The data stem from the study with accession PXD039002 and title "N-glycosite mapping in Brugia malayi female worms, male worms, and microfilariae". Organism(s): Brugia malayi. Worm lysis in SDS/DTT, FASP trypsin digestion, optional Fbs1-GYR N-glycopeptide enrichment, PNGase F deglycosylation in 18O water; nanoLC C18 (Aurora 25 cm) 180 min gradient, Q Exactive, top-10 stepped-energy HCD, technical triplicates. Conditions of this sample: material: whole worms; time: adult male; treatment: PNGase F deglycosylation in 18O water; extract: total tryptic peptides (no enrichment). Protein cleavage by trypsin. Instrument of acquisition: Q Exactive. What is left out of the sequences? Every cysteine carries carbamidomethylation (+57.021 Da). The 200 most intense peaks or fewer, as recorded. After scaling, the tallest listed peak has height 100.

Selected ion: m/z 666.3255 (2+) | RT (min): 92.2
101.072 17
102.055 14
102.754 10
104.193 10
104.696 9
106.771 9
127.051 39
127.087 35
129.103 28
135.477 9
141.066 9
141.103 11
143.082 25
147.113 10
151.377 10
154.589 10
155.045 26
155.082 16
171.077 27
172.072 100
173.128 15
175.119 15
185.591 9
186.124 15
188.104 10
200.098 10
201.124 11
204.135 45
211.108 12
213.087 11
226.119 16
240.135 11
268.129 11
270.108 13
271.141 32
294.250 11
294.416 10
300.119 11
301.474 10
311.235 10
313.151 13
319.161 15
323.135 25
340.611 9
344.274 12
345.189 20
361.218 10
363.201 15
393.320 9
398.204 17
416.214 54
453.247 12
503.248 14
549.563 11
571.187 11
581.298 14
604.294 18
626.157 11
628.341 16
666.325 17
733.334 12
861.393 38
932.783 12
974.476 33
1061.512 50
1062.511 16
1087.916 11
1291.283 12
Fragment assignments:
147.113,y1
204.135,y2
319.161,y3
416.214,y4
503.248,y5
604.294,y6
733.334,y7
861.393,y8
974.476,y9
1061.512,y10
172.072,b2
271.141,b3
129.103,y1-H2O
186.124,y2-H2O
398.204,y4-H2O
155.045,b2-NH3
453.247,b5-H2O
581.298,b6-H2O
666.325,parent^2+
173.128,int. SI-CO
201.124,int. SI
213.087,int. PD
270.108,int. PDG
300.119,int. SPD
101.072,Q immonium
102.055,E immonium
1062.511,y10 iso1
Peptide: GNVSIQETSPDGK
Probability: 0.99
Alternative assignments: none found
Modifications: none
Monoisotopic mass: 1330.6365 Da
Matched intensity: 54%
Backbone bonds with an ion: 11 of 12
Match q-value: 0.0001
Observed mass: 1330.636 Da